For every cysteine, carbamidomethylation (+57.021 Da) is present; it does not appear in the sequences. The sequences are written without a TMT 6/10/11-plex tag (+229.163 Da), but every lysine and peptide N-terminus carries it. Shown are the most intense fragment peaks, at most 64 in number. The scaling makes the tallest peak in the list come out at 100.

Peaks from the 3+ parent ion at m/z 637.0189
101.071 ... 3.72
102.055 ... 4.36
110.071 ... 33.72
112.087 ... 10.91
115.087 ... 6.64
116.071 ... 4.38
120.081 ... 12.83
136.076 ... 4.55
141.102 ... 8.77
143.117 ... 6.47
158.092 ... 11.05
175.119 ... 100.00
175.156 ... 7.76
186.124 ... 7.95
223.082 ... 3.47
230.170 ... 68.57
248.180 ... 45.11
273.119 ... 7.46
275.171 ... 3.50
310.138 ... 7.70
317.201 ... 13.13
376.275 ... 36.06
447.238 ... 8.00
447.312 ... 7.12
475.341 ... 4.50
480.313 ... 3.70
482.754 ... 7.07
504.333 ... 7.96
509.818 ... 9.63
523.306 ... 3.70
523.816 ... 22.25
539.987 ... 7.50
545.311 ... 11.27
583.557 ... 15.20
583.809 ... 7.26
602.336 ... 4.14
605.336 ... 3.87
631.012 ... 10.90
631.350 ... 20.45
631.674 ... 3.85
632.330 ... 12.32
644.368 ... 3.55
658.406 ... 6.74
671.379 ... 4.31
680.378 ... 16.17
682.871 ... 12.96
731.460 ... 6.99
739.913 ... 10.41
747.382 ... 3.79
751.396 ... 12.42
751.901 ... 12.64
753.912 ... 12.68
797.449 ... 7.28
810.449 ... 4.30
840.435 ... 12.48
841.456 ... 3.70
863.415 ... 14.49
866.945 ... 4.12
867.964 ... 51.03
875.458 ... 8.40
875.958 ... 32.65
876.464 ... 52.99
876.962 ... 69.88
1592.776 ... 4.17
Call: SVEGSKPESFIDR, 0.99
PTMs: only the fixed ones; Molecular formula: C78[13C]8H139N19[15N]2O27; Explained intensity: 44%; Cleavages seen: 9 of 12
Matched peaks:
102.055 imm. E
112.087 imm. R-NH3
120.081 imm. F
158.092 y1-NH3
175.119 y1
230.170 tag ion
273.119 y2-NH3
317.201 b1
523.816 b6 2+
545.311 b3
602.336 b4
631.012 prec-H2O 3+
631.350 prec-NH3 3+
671.379 b9-H2O 2+
680.378 b9 2+
682.871 y10 2+
747.382 y11 2+
753.912 b10 2+
810.449 b11 2+
863.415 y7
867.964 b12 2+

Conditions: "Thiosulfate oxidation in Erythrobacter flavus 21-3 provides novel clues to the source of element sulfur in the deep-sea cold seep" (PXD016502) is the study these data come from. The sample analysed here came from Qipengyuania flava. Sample conditions: strain: 21-3; genome: CP032228; material: cells; genotype: wild type; medium: 2216E marine broth in artificial seawater. Protein digestion was performed with trypsin. Spectra were recorded on Q Exactive Plus using HCD fragmentation.